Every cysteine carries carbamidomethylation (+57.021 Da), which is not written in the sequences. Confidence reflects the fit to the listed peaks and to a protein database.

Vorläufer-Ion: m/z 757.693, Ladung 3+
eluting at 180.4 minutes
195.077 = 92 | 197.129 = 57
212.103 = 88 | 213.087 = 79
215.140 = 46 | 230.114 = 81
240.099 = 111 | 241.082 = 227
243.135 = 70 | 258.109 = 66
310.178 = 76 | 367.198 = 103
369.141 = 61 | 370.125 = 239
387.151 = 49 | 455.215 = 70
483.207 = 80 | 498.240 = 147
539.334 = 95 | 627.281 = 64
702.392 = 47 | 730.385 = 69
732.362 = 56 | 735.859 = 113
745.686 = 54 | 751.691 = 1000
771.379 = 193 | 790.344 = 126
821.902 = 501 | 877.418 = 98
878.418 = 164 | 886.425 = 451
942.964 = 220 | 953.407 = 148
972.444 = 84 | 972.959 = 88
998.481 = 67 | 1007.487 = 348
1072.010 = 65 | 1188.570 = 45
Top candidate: QEELETATRFLYYEMGYK (high)
Modified residues: none
Calculated monoisotopic mass: 2270.0565 Da
Matched intensity: 87%
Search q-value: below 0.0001
Protein match: Glycerol-3-phosphate dehydrogenase, mitochondrial (Gpd2, Q64521)
Protein positions: 589-606
Protein's organism: Mus musculus
Neutral mass: 2270.057 Da
Explained peaks: {"precursor-H2O^3": 751.69, "y13^2": 821.90, "y14^2": 886.43, "y16^2": 1007.49, "b3-NH3": 370.13, "b2-NH3": 241.08, "y15^2": 942.96, "y12^2": 771.38, "b14-H2O^2": 878.42, "y7": 953.41, "y4": 498.24, "y6": 790.34, "y11^2": 735.86, "b2-H2O": 240.10, "y3": 367.20, "y14-H2O^2": 877.42, "b16-H2O^2": 972.44, "a2": 230.11, "b4-NH3": 483.21, "y2": 310.18, "int. EL": 243.14, "y16-H2O^2": 998.48, "b2": 258.11, "y17^2": 1072.01, "y5": 627.28, "b3-H2O": 369.14, "b12-H2O^2": 732.36, "b3": 387.15, "int. EL-CO": 215.14}

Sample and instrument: Species sampled: Mus musculus. Conditions of this sample: material: primary hepatocytes; genotype: liver-specific Cluh knockout. Proteins were proteolysed with trypsin. The fragmentation method was HCD, and the measurements were made on Q Exactive.